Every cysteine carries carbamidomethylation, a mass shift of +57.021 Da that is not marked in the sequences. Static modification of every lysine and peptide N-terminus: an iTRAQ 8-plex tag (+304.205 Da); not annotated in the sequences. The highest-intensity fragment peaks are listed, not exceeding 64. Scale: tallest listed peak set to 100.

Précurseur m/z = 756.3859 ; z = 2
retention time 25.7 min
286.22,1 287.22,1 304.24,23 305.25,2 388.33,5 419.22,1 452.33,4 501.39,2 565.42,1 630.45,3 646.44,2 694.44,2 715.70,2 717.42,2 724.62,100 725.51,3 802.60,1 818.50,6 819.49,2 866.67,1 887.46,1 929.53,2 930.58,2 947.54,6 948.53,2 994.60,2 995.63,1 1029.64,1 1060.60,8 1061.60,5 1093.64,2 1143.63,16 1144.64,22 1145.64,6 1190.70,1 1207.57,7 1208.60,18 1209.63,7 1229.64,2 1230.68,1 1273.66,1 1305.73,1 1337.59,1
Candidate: M(+15.99)IETAQVDER (prob. 0.99)
Modifications: oxidation on M1
Molecular formula: C55[13C]7H106N17[15N]O23S
Cleavages seen: 7 of 9
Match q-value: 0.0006
Measured neutral mass: 1510.757 Da
Fragment assignments: 304.24 = y2, 419.22 = y3, 452.33 = b1, 565.42 = b2, 694.44 = b3, 717.42 = y6, 818.50 = y7, 819.49 = y7 13C, 929.53 = y8-H2O, 947.54 = y8, 948.53 = y8 13C, 994.60 = b6, 995.63 = b6 13C, 1060.60 = y9, 1061.60 = y9 13C, 1093.64 = b7, 1190.70 = b8-H2O, 1208.60 = b8, 1209.63 = b8 13C

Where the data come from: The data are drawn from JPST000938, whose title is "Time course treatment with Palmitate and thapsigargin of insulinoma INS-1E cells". The sample comes from Rattus rattus. Proteins were proteolysed with trypsin. Spectra were acquired by CID fragmentation; the instrument was LTQ Orbitrap Velos. Expect fragment mass errors of up to 0.5 m/z.